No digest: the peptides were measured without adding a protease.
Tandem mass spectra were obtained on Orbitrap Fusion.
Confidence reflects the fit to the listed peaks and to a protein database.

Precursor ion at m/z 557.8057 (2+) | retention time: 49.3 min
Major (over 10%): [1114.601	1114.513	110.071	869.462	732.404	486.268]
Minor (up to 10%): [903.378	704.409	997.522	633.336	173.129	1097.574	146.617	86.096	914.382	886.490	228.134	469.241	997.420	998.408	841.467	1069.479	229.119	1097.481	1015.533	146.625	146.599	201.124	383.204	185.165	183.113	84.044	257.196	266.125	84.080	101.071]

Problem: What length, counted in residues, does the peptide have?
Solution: Residue count: 9.

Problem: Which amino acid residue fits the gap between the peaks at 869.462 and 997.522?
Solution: The match is glutamine (Q): gap 128.060, residue mass 128.059.

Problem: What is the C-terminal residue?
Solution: V (valine).

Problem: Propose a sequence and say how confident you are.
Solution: RTIDFVHQV
Confidence: 99%
Not ruled out: -

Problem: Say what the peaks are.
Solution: 383.20 y_3, 486.27 b_4, 633.34 b_5, 732.40 b_6, 869.46 b_7, 997.52 b_8, 228.13 y_2-H2O, 229.12 y_2-NH3, 469.24 b_4-NH3, 704.41 a_6, 841.47 a_7, 1114.60 precursor, 84.04 Q-NH3 immonium, 86.10 L/I immonium, 101.07 Q immonium, 110.07 H immonium